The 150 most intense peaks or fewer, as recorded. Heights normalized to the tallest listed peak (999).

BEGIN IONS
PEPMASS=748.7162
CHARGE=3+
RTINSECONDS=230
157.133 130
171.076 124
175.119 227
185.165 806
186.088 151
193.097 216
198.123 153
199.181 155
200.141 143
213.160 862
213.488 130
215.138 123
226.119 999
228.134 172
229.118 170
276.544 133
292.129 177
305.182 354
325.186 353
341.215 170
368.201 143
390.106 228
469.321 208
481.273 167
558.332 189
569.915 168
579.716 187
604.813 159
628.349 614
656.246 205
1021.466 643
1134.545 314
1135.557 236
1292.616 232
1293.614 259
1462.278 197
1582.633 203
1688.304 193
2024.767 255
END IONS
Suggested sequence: IVAGVGMPQVSAIDNC[+57.0215]VEVASK
Assignment confidence: 90%
PTMs: carbamidomethylation on C16
Calculated monoisotopic mass: 2243.1290 Da
Cleavages seen: 7 of 21
From protein: Inosine-5'-monophosphate dehydrogenase (guaB, P56088)
Position in protein: 304-325
Taxon: Helicobacter pylori
Residues whose order the peaks leave open: I1-V2, A3-G4, V5-M7, P8-V10, S11-A12, D14-V19, A20-K22
Assignments: 305.182 y3 | 1021.466 y9 | 1134.545 y10 | 1292.616 y12 | 213.160 b2 | 341.215 b4 | 628.349 b7 | 185.165 a2 | 228.134 int. VAG | 325.186 int. PQV | 390.106 int. DNC[+57.0215] | 1135.557 y10 13C | 1293.614 y12 13C

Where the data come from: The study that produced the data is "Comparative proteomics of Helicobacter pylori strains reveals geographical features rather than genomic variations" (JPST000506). The sample: organism: Helicobacter pylori. Enzyme: trypsin.